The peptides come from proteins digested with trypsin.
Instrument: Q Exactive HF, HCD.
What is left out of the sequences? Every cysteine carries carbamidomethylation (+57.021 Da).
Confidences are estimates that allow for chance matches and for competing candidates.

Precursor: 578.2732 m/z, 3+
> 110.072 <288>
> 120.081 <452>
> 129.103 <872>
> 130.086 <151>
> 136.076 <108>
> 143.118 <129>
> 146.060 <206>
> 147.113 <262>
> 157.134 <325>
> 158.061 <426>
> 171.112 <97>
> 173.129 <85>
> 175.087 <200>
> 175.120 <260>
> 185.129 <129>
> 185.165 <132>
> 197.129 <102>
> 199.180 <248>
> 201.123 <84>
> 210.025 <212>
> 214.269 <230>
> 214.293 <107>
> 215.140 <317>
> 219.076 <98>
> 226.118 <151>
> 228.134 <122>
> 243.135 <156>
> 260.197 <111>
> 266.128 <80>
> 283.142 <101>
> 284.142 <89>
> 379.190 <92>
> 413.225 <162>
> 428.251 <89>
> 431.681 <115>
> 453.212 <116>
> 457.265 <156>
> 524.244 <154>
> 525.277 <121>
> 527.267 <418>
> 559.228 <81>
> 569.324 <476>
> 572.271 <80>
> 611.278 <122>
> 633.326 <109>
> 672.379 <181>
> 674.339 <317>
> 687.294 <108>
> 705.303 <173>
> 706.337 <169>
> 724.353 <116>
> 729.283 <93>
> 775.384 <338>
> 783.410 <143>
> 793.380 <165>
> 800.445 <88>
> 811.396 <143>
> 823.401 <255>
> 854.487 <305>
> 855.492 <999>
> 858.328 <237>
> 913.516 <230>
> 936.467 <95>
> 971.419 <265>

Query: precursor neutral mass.
Multiplying (m/z − 1.00728) by 3 gives a neutral mass of 1731.798 Da.

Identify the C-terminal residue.
Arginine (R)

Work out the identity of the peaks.
  175.12 y1 +R
  413.23 y3 +TH
  527.27 y4 +N
  674.34 y5 +F
  775.38 y6 +T
  453.21 b4
  524.24 b5 +A
  611.28 b6 +S
  724.35 b7 +L
  811.40 b8 +S
  379.19 y6-H2O++
  793.38 b8-H2O
  572.27 prec-H2O+++
  110.07 Imm-H
  120.08 Imm-F

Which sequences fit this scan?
{"DSLHASLSM[Oxidation]TFNTHR": "99%"}